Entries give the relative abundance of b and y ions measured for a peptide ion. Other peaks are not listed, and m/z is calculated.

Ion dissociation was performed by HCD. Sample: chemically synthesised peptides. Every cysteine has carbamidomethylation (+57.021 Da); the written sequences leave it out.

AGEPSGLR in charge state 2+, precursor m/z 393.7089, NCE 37
mass:529.309; y:100; id:y5
mass:432.257; y:88; id:y4
mass:175.119; y:67; id:y1
mass:129.066; y:33; id:b2
mass:265.158; y:28; id:y5++
mass:345.224; y:22; id:y3
mass:288.203; y:6; id:y2
mass:715.373; y:6; id:y7
mass:258.108; y:5; id:b3

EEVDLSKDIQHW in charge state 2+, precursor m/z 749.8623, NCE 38
mass:259.092; y:100; id:b2
mass:342.156; y:90; id:y2
mass:913.453; y:10; id:y7
mass:205.097; y:9; id:y1
mass:473.188; y:9; id:b4
mass:698.326; y:7; id:y5
mass:358.161; y:7; id:b3
mass:470.215; y:6; id:y3
mass:583.299; y:6; id:y4
mass:916.426; y:5; id:b8
mass:826.421; y:5; id:y6
mass:1141.564; y:5; id:y9
mass:1026.537; y:4; id:y8
mass:457.230; y:4; id:y7++
mass:571.285; y:2; id:y9++
mass:1029.510; y:2; id:b9
mass:1240.632; y:2; id:y10
mass:513.772; y:2; id:y8++
mass:586.272; y:1; id:b5
mass:413.714; y:1; id:y6++
mass:1157.568; y:1; id:b10
mass:620.820; y:1; id:y10++
mass:673.304; y:1; id:b6
mass:647.817; y:1; id:b11++
mass:1294.627; y:1; id:b11

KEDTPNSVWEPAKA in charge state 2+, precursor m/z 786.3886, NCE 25
mass:386.240; y:100; id:y4
mass:1098.558; y:43; id:y10
mass:1186.537; y:39; id:b10
mass:871.416; y:38; id:b8
mass:218.150; y:38; id:y2
mass:701.362; y:33; id:y6
mass:1057.495; y:28; id:b9
mass:474.219; y:24; id:b4
mass:373.172; y:24; id:b3
mass:1199.605; y:20; id:y11
mass:741.865; y:17; id:b13++
mass:515.282; y:14; id:y5
mass:1354.627; y:13; id:b12

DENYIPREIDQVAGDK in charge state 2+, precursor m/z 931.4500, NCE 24
mass:873.936; y:100; id:y15++
mass:617.325; y:98; id:y6
mass:1245.575; y:81; id:b10
mass:809.415; y:48; id:y14++
mass:1227.633; y:43; id:y11
mass:390.198; y:40; id:y4
mass:522.183; y:35; id:b4
mass:319.161; y:29; id:y3
mass:635.267; y:25; id:b5
mass:147.113; y:18; id:y1
mass:614.320; y:16; id:y11++
mass:359.120; y:12; id:b3
mass:1130.548; y:11; id:b9
mass:732.352; y:10; id:y7
mass:262.140; y:10; id:y2
mass:1373.633; y:9; id:b11
mass:489.267; y:9; id:y5
mass:1543.739; y:9; id:b13
mass:1715.787; y:8; id:b15
mass:858.397; y:7; id:b15++
mass:670.862; y:6; id:y12++
mass:687.320; y:5; id:b11++
mass:752.394; y:4; id:y13++
mass:845.436; y:4; id:y8
mass:888.421; y:3; id:b7
mass:245.077; y:2; id:b2

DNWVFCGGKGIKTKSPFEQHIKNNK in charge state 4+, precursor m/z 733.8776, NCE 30
mass:806.762; y:100; id:y21+++
mass:839.785; y:48; id:y22+++
mass:230.077; y:38; id:b2
mass:757.739; y:35; id:y20+++
mass:416.156; y:35; id:b3
mass:147.113; y:28; id:y1
mass:627.833; y:16; id:y10++
mass:704.396; y:14; id:y19+++
mass:671.349; y:11; id:y11++
mass:515.225; y:10; id:b4
mass:503.294; y:9; id:y4
mass:375.199; y:9; id:y3
mass:901.811; y:8; id:y23+++
mass:616.378; y:7; id:y5
mass:935.021; y:7; id:y16++

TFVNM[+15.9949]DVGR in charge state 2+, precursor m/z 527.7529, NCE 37
mass:249.123; y:100; id:b2
mass:175.119; y:81; id:y1
mass:331.209; y:58; id:y3
mass:707.314; y:57; id:y6
mass:806.383; y:46; id:y7
mass:446.236; y:24; id:y4
mass:593.271; y:21; id:y5
mass:232.140; y:19; id:y2
mass:348.192; y:10; id:b3

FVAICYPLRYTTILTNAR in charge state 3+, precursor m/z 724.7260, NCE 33
mass:964.011; y:100; id:b16++
mass:963.517; y:85; id:y16++
mass:964.496; y:56; id:b8
mass:871.456; y:50; id:y14++
mass:247.144; y:29; id:b2
mass:927.998; y:22; id:y15++
mass:318.181; y:18; id:b3
mass:709.909; y:16; id:y12++
mass:791.441; y:16; id:y13++
mass:246.156; y:11; id:y2
mass:175.119; y:9; id:y1
mass:1013.051; y:5; id:y17++
mass:574.331; y:4; id:y5
mass:788.462; y:4; id:y7
mass:461.247; y:4; id:y4
mass:1052.573; y:3; id:y9
mass:604.841; y:1; id:y10++
mass:687.415; y:1; id:y6
mass:743.382; y:1; id:b12++

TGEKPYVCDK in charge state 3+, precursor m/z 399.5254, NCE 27
mass:781.355; y:100; id:y6
mass:548.261; y:78; id:y9++
mass:422.170; y:35; id:y3
mass:521.239; y:23; id:y4
mass:455.229; y:20; id:y7++
mass:147.113; y:19; id:y1
mass:159.076; y:15; id:b2
mass:676.330; y:8; id:b6
mass:684.302; y:7; id:y5
mass:262.140; y:6; id:y2
mass:391.181; y:5; id:y6++

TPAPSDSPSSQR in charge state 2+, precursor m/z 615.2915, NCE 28
mass:960.438; y:100; id:y9
mass:480.723; y:92; id:y9++
mass:516.241; y:62; id:y10++
mass:270.145; y:56; id:b3
mass:564.768; y:37; id:y11++
mass:199.108; y:35; id:b2
mass:1031.475; y:27; id:y10
mass:661.326; y:19; id:y6
mass:574.294; y:15; id:y5
mass:863.385; y:12; id:y8
mass:569.257; y:11; id:b6
mass:776.353; y:8; id:y7
mass:175.119; y:5; id:y1
mass:367.198; y:3; id:b4

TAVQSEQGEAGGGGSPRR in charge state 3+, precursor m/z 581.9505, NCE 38
mass:672.816; y:100; id:y14++
mass:736.845; y:55; id:y15++
mass:173.092; y:53; id:b2
mass:786.380; y:34; id:y16++
mass:629.300; y:27; id:y13++
mass:564.779; y:26; id:y12++
mass:500.750; y:24; id:y11++
mass:407.718; y:19; id:y9++
mass:175.119; y:11; id:y1
mass:272.160; y:8; id:b3
mass:814.428; y:6; id:y9
mass:372.199; y:6; id:y8++
mass:743.391; y:5; id:y8
mass:821.898; y:5; id:y17++
mass:472.239; y:4; id:y10++
mass:1000.492; y:3; id:y11
mass:428.273; y:2; id:y3

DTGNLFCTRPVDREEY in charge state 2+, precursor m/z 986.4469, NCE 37
mass:596.267; y:100; id:y4
mass:928.933; y:85; id:y15++
mass:907.416; y:76; id:y7
mass:388.146; y:59; id:b4
mass:217.082; y:39; id:b2
mass:501.230; y:31; id:b5
mass:1376.626; y:21; id:b12
mass:895.910; y:20; id:b15++
mass:1065.478; y:14; id:b9
mass:182.081; y:12; id:y1
mass:711.294; y:11; id:y5
mass:1261.599; y:10; id:b11
mass:766.867; y:10; id:b13++
mass:274.103; y:9; id:b3
mass:831.389; y:8; id:b14++
mass:878.410; y:8; id:y14++
mass:648.299; y:7; id:b6
mass:792.877; y:7; id:y12++
mass:736.335; y:7; id:y11++
mass:582.786; y:5; id:y9++
mass:532.262; y:4; id:y8++
mass:849.899; y:4; id:y13++
mass:662.801; y:4; id:y10++
mass:810.363; y:4; id:y6